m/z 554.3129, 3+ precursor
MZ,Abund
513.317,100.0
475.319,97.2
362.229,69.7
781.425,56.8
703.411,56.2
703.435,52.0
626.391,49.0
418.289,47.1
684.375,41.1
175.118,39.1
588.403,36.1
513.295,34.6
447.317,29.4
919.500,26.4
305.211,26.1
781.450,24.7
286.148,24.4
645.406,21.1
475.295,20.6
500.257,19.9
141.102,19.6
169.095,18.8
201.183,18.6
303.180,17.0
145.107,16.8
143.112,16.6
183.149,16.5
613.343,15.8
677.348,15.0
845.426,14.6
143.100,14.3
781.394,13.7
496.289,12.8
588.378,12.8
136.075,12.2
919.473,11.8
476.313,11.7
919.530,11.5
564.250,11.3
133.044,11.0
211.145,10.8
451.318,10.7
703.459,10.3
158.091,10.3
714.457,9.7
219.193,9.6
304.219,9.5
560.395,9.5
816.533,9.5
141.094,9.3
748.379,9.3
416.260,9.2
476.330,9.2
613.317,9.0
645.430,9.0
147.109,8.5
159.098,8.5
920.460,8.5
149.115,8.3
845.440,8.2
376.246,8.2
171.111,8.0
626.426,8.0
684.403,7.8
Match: [iTRAQ8plex]-IGLDLPALNM[Oxidation]QR [99%]
Chemical formula: C65[13C]7H125N20[15N]O21S
Calculated mass: 1659.9285 Da
Precursor error: -7.0 ppm
Intensity explained: 37%
Backbone bonds with an ion: 10 of 11
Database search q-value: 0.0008
Order not shown by the fragments: N9-M10
Ions assigned:
y1	175.118
y2	303.180
y4	564.250
y5	677.348
y6	748.379
y7	845.426
b1	418.289
b2	475.319
b3	588.403
b4	703.435
y1-NH3	158.091
y2-NH3	286.148
y4-CH4SO	500.257
y5-CH4SO	613.343
y6-CH4SO	684.375
y11-H2O^2	613.317
a2	447.317
whole tag	305.211

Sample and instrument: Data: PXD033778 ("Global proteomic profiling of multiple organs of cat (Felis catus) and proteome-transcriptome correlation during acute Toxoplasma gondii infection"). Material from Felis catus was analysed. Conditions of this sample: time: 7 days post-infection. The sample was digested using trypsin. The instrument in this experiment was TripleTOF 5600.